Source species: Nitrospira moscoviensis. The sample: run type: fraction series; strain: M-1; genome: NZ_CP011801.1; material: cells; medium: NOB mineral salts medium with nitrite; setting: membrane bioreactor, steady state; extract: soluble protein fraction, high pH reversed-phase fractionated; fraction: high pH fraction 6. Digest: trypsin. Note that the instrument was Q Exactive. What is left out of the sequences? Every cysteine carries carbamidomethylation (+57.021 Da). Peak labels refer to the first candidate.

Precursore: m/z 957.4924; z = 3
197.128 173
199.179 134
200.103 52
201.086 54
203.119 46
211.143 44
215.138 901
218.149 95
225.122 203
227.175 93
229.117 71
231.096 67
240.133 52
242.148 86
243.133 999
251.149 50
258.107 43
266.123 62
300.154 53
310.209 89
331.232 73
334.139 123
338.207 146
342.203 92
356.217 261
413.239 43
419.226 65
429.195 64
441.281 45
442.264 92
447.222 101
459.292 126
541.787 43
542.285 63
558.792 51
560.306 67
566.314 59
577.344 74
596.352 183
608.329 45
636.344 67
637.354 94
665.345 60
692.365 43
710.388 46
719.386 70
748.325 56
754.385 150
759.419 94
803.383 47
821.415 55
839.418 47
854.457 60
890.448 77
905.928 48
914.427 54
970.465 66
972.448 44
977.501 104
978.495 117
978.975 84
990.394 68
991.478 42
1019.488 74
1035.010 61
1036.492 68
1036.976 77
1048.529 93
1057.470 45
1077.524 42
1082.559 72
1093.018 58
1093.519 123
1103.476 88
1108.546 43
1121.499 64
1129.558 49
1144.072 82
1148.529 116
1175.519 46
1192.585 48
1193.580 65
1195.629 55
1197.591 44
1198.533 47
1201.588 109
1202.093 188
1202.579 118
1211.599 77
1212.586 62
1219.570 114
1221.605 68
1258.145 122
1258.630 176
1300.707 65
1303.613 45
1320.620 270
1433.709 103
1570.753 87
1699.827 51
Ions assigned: 218.149 = y(2) +AK, 331.232 = y(3) +L, 459.292 = y(4) +Q, 596.352 = y(5) +H, 759.419 = y(6) +Y, 890.448 = y(7) +M, 1019.488 = y(8) +E, 1148.529 = y(9) +E, 1219.570 = y(10) +A, 1320.620 = y(11) +T, 1433.709 = y(12) +I, 1570.753 = y(13) +H, 1699.827 = y(14) +E, 914.427 = y(15)++ +Q, 978.495 = y(16)++ +K, 1035.010 = y(17)++ +L, 1108.546 = y(18)++ +F, 1144.072 = y(19)++ +A, 1201.588 = y(20)++ +D, 1258.145 = y(21)++ +L, 243.133 = b(2) +EL, 356.217 = b(3) +I, 1300.707 = b(11), 719.386 = b(12)++ +H, 441.281 = y(4)-H2O, 442.264 = y(4)-NH3, 1303.613 = y(11)-NH3, 905.928 = y(15)-NH3++, 1192.585 = y(20)-H2O++, 225.122 = b(2)-H2O, 338.207 = b(3)-H2O, 566.314 = b(5)-H2O, 637.354 = b(6)-H2O, 577.344 = b(10)-H2O++, 710.388 = b(12)-H2O++, 1129.558 = b(19)-NH3++, 1197.591 = b(20)-H2O++, 215.138 = a(2), 199.179 = int LI-CO, 201.086 = int AE, 227.175 = int LI, 229.117 = int LD, 242.148 = int QL, 251.149 = int HI, 258.107 = int QE, 266.123 = int HQ, 300.154 = int LDA, 334.139 = int DAF, 342.203 = int ILD, 413.239 = int ILDA, 447.222 = int LDAF, 1202.093 = y(20)++ isotope
Suggested sequence: ELILDAFLKQEHITAEEMYHQLAK
Match confidence: 0.99
PTMs: none; Precursor error: -4.5 ppm; Share of listed intensity explained: 66%; Backbone bonds with an ion: 21 of 23; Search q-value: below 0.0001; Precursor neutral mass: 2869.455 Da